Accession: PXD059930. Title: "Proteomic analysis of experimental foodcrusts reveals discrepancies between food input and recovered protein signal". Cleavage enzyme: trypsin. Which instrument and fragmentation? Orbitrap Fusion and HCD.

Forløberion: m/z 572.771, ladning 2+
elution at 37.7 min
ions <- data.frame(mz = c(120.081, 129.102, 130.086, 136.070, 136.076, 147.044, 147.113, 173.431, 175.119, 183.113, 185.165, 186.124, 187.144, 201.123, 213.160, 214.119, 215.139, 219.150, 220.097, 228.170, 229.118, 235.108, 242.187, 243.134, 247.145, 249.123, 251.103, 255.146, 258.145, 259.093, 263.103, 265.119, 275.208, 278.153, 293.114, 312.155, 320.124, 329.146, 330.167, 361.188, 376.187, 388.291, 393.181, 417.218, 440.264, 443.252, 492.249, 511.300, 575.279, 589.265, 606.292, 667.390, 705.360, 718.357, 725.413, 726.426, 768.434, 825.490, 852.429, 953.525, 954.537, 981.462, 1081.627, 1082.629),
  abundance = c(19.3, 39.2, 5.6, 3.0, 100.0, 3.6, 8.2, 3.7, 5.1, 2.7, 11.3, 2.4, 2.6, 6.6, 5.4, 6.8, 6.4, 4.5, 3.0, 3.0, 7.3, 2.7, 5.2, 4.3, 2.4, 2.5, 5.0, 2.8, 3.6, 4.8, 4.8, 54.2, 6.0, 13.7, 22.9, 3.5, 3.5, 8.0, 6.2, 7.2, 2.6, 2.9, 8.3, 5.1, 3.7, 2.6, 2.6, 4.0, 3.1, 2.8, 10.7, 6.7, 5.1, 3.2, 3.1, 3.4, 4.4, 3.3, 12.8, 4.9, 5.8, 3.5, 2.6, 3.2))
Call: YEFVNVDMK (prob. 99%)
Molecular formula: C52H77N11O16S; Theoretical neutral mass: 1143.5270 Da; Intensity explained: 66%; Cleavages seen: 8 of 8; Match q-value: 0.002; Observed mass: 1143.527 Da; Order not shown by the fragments: none
What each peak is: 120.081: imm F, 129.102: y1-H2O, 130.086: y1-NH3, 136.076: imm Y, 147.113: y1, 186.124: VN-CO internal, 214.119: VN internal, 219.150: FV-CO internal, 247.145: FV internal, 265.119: a2, 278.153: y2, 293.114: b2, 329.146: NVD internal, 361.188: FVN internal, 376.187: EFV internal, 393.181: y3, 492.249: y4, 589.265: y5-NH3, 606.292: y5, 705.360: y6, 852.429: y7, 981.462: y8